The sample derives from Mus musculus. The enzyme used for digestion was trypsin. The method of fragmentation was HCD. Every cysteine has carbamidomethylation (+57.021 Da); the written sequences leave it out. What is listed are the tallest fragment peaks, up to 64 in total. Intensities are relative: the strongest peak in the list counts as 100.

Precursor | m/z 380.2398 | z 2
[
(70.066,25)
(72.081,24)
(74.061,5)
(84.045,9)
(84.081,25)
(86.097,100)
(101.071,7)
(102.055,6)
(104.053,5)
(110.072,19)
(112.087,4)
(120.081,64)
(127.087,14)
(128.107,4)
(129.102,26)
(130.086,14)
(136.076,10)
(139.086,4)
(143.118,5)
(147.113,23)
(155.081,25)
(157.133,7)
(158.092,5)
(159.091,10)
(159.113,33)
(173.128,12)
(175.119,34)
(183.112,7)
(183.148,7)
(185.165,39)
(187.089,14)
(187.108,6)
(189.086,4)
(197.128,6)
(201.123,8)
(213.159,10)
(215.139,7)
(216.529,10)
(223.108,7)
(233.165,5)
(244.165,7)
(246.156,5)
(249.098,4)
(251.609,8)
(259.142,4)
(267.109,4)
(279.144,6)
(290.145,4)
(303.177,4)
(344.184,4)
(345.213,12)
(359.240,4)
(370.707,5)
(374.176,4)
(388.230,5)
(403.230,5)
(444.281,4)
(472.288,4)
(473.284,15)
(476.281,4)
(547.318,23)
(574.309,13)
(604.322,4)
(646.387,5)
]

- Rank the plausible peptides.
  IVASITR
Confidence: 95%

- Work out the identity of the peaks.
  175.119 -> y(1), 476.281 -> y(4), 547.318 -> y(5), 646.387 -> y(6), 213.159 -> b(2), 158.092 -> y(1)-NH3, 259.142 -> y(2)-NH3, 185.165 -> a(2), 72.081 -> immonium V, 74.061 -> immonium T, 86.097 -> immonium L/I, 112.087 -> immonium R-NH3